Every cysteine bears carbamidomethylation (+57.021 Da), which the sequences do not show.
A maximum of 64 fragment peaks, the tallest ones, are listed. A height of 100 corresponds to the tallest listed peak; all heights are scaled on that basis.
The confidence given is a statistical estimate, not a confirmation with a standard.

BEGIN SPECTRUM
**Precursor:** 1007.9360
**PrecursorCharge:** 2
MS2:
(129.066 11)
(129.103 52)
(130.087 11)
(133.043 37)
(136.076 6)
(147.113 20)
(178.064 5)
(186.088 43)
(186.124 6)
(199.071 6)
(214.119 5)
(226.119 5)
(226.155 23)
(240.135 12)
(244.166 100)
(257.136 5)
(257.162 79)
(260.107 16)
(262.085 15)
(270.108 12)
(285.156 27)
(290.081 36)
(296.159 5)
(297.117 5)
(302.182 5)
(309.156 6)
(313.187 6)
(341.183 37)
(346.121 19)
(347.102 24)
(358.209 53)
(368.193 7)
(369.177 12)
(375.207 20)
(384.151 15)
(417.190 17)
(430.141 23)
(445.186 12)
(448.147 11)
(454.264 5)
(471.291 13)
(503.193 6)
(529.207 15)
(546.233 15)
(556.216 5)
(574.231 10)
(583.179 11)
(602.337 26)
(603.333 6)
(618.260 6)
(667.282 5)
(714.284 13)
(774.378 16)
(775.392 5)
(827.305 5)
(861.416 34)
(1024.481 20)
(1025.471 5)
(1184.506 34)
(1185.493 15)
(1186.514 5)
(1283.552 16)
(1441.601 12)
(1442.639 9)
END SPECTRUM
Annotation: 147.113 = y1 +K | 244.166 = y2 +P | 358.209 = y3 +N | 471.291 = y4 +L | 602.337 = y5 +M | 774.378 = y7 +GD | 861.416 = y8 +S | 1024.481 = y9 +Y | 1184.506 = y10 +C | 129.066 = b2 +AG | 186.088 = b3 +G | 285.156 = b4 +V | 445.186 = b5 +C | 574.231 = b6 +E | 129.103 = y1-H2O | 130.087 = y1-NH3 | 226.155 = y2-H2O | 341.183 = y3-NH3 | 454.264 = y4-NH3 | 556.216 = b6-H2O | 714.284 = b8-H2O | 257.162 = a4 | 417.190 = a5 | 546.233 = a6 | 214.119 = GGV internal | 260.107 = VC internal | 262.085 = CE-CO internal | 290.081 = CE internal | 347.102 = CEG internal | 448.147 = CEGT internal | 133.043 = immonium C(cam) | 136.076 = immonium Y
Call: AGGVCEGTVCYSGDMLNPK, confident, 99%
Modified residues: only the fixed ones; Chemical formula: C82H131N23O30S3; Theoretical neutral mass: 2013.8594 Da; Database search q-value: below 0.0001; Protein: Pyruvate carboxylase (suc, Q7SHV6); Position in protein: 708-726

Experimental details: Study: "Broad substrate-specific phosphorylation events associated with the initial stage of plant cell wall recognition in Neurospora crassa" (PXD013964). Biological source: Neurospora crassa. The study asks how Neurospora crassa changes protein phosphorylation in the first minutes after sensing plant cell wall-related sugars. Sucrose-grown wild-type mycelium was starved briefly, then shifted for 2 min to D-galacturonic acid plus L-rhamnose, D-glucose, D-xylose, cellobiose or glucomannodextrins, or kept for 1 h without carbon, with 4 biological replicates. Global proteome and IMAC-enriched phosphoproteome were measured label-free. Recorded for this sample: strain: FGSC 2489; genotype: wild type; medium: Vogel's salts, pre-grown on 2% sucrose; treatment: D-xylose; dose: 2 mM; time: 2 minute. Proteolysis was carried out with trypsin. Acquisition was done on Q Exactive.